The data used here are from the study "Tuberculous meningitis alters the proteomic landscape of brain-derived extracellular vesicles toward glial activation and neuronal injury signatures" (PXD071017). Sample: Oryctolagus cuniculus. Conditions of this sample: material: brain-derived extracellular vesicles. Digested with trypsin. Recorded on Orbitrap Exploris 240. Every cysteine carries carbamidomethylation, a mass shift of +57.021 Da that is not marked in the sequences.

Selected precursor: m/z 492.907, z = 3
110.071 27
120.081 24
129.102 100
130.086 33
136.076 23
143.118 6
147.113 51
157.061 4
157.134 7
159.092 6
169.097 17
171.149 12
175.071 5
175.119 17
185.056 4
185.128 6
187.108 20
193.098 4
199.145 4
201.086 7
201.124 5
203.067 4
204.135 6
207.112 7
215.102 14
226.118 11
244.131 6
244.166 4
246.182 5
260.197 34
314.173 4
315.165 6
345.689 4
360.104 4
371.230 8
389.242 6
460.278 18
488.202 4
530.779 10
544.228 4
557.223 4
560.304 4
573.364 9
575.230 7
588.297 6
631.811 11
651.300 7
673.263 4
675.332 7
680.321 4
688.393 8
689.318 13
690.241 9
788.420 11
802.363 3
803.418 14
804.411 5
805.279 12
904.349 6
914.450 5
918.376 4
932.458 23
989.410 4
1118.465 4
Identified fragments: 147.11 y1, 260.20 y2, 389.24 y3, 460.28 y4, 573.36 y5, 688.39 y6, 803.42 y7, 932.46 y8, 530.78 y9^2, 588.30 y10^2, 631.81 y11^2, 689.32 y12^2, 215.10 b2, 904.35 b8, 129.10 y1-H2O, 130.09 y1-NH3, 371.23 y3-H2O, 914.45 y8-H2O, 680.32 y12-H2O^2, 187.11 a2, 157.13 int IA-CO, 175.07 int DS-CO, 185.06 int DS-H2O, 185.13 int IA, 201.09 int AE, 203.07 int DS, 244.13 int DK, 314.17 int IAE, 360.10 int EDD, 488.20 int DKED
Candidates, best first:
- VDSDKEDDIAELK	confident, 99%
Modifications: none
Molecular formula: C61H101N15O27
Theoretical neutral mass: 1475.6991 Da
Protein's organism: Oryctolagus cuniculus
Precursor neutral mass: 1475.699 Da
Order taken from the database: none